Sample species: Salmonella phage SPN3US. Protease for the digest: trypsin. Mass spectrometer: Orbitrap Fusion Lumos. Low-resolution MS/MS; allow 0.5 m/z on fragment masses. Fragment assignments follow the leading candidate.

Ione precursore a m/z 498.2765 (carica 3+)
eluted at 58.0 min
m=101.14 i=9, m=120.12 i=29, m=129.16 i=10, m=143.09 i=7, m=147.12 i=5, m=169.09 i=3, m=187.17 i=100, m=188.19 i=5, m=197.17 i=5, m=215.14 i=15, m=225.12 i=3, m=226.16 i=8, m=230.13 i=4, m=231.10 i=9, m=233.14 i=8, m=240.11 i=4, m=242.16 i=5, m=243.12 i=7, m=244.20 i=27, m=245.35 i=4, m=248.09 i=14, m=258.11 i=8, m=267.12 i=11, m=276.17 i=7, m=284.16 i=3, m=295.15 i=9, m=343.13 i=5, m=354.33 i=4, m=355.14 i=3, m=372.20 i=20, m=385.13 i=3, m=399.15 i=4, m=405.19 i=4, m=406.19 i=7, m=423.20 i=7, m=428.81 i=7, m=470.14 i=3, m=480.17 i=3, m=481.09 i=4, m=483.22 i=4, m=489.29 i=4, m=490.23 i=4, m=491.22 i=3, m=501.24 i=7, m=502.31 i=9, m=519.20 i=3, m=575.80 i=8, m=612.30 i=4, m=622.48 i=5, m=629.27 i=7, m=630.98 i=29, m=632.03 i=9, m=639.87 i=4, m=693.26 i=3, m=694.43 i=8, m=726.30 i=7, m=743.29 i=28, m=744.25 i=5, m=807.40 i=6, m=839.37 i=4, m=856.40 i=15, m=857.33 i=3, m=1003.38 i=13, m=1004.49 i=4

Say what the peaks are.
147.12 y(1)
244.20 y(2)
372.20 y(3)
501.24 y(4)
629.27 y(5)
743.29 y(6)
856.40 y(7)
428.81 y(7)++
1003.38 y(8)
502.31 y(8)++
575.80 y(9)++
639.87 y(10)++
215.14 b(2)
343.13 b(3)
483.22 y(4)-H2O
612.30 y(5)-NH3
726.30 y(6)-NH3
839.37 y(7)-NH3
630.98 y(10)-H2O++
187.17 a(2)
120.12 Imm-F
744.25 y(6) isotope
857.33 y(7) isotope
1004.49 y(8) isotope

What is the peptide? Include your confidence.
TLQFFINQEKPK
Confidence: very strong, 99%

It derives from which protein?
Peptidase M15 (SPN3US_0158, G5DEQ1), residues 63 to 74.